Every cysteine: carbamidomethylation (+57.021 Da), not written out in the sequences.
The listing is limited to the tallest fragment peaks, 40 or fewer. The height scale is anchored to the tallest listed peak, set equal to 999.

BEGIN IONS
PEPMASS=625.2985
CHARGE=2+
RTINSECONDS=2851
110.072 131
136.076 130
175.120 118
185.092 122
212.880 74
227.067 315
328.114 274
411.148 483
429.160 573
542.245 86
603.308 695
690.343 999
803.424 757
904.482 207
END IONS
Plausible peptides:
- [Acetyl]-SDTTLSPETTR, probability 99%
Mods: acetylation on the N-terminus
Backbone bonds with an ion: 5 of 10
From protein: Iron-sulfur cluster insertion protein ErpA (erpA, A0ACD4BA84)
Position in protein: 2-12
Peak labels: 175.12 is y1+; 185.09 is int. SP; 227.07 is b2-H2O+; 328.11 is b3-H2O+; 429.16 is b4-H2O+; 542.25 is b5-H2O+; 603.31 is y5+; 690.34 is y6+; 803.42 is y7+; 904.48 is y8+

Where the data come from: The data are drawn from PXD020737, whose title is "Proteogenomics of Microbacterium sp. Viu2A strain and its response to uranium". This sample is of Microbacterium sp. origin. Sample conditions: strain: Viu2A. The peptides result from digestion with trypsin. Acquisition instrument: Q Exactive HF.